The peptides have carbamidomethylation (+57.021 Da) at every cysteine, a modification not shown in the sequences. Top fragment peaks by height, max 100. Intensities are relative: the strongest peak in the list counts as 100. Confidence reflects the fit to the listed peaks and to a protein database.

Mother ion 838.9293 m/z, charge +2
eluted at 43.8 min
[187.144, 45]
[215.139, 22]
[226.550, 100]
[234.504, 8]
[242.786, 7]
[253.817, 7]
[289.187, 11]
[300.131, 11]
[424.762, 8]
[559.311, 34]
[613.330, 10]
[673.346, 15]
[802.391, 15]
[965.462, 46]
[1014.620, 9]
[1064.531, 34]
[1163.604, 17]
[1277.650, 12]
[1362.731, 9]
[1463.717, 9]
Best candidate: TLGQNVVYENPSVEK
ID confidence: 99%
Chemical formula: C73H117N19O26
Explained intensity: 61%
Backbone bonds with an ion: 8 of 14
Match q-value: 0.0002
Order not shown by the fragments: T1-L2, G3-Q4, P11-K15
Peak labels: 187.144 (a2), 215.139 (b2), 300.131 (internal GQN), 559.311 (y5), 613.330 (b6), 673.346 (y6), 802.391 (y7), 965.462 (y8), 1064.531 (y9), 1163.604 (y10), 1277.650 (y11)

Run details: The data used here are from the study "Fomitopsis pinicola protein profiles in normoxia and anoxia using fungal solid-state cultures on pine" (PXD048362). Biological source: Fomitopsis pinicola. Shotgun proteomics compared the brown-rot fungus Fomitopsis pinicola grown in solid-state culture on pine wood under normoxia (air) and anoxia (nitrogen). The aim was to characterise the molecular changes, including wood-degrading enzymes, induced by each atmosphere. Protein cleavage by trypsin. Acquisition was done on Orbitrap Exploris 480.